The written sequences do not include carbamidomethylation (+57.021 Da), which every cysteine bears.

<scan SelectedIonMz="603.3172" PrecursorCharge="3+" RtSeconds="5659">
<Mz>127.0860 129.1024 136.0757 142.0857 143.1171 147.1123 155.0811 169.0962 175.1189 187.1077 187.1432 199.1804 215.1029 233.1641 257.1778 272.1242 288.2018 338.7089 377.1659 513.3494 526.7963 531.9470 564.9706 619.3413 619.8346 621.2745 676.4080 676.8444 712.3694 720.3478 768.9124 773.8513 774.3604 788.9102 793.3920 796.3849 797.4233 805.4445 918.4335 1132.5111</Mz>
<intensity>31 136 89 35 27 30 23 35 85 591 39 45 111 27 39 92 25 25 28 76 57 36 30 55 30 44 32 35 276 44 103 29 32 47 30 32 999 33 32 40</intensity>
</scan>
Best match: DVGLADRFEEYPKLR
Probability correct: 0.99
Modifications: none; Formula: C81H126N22O25; Theoretical neutral mass: 1806.9264 Da; Mass error: +1.8 ppm; Intensity explained: 78%; Bonds covered: 11 of 14; Protein match: N(6)-adenosine-methyltransferase non-catalytic subunit METTL14 (METTL14, Q9HCE5); Position in protein: 136-150; Order taken from the database: R7-E9, P12-K13
Identified fragments: 175.1189: y1 | 288.2018: y2 | 513.3494: y4 | 257.1778: y4(2+) | 676.4080: y5 | 338.7089: y5(2+) | 805.4445: y6 | 619.3413: y9(2+) | 676.8444: y10(2+) | 712.3694: y11(2+) | 768.9124: y12(2+) | 797.4233: y13(2+) | 531.9470: y13(3+) | 564.9706: y14(3+) | 215.1029: b2 | 272.1242: b3 | 1132.5111: b10 | 788.9102: y13-NH3(2+) | 187.1077: a2 | 136.0757: Imm-Y

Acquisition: The origin of the sample is Homo sapiens. The sample: strain: HEK293T; material: cells. Digestion enzyme: trypsin. Fragmentation was done with HCD.